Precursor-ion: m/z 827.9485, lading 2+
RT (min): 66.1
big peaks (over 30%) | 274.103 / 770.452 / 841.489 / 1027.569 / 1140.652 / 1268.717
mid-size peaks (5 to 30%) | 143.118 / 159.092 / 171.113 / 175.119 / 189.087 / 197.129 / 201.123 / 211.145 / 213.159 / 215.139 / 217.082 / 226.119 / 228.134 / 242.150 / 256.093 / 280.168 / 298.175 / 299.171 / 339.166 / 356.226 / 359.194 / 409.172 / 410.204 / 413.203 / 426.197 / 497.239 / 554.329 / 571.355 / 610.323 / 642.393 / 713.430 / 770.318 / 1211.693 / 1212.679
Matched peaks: 175.119 = y1 +R | 571.355 = y5 | 642.393 = y6 +A | 713.430 = y7 +A | 770.452 = y8 +G | 841.489 = y9 +A | 1027.569 = y10 +W | 1140.652 = y11 +L | 1211.693 = y12 +A | 1268.717 = y13 +G | 217.082 = b2 +SE | 274.103 = b3 +G | 356.226 = y3-NH3 | 554.329 = y5-NH3 | 256.093 = b3-H2O | 426.197 = b5-H2O | 497.239 = b6-H2O | 610.323 = b7-H2O | 189.087 = a2 | 143.118 = internal-GI-CO | 171.113 = internal-GI | 201.123 = internal-TV | 228.134 = internal-GIG | 242.150 = internal-IGA | 280.168 = internal-PTV-H2O | 298.175 = internal-PTV | 299.171 = internal-GIGA | 159.092 = immonium W
ID: SEGIGALWAGAAPTVVR
Assignment confidence: almost certain, 99%
Runners-up: -
Elemental formula: C74H119N21O22
Share of listed intensity explained: 88%
Backbone bonds with an ion: 12 of 16
From protein: Mitochondrial 2-oxoglutarate/malate carrier protein (MMYC01_207696, A0A175VWA6)
Order not fixed by the main ion series: S1-E2, P13-V16

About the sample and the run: The sample material stems from Madurella mycetomatis. Conditions of this sample: strain: MM55; material: mycelia; treatment: iron limitation; time: 7 days; medium: iron-deplete yeast nitrogen base with glucose and glutamine, pH 6.5; extract: SDS lysate, FASP tryptic digest. The proteins were cleaved with trypsin. Spectra were acquired by HCD fragmentation; the instrument was Q Exactive.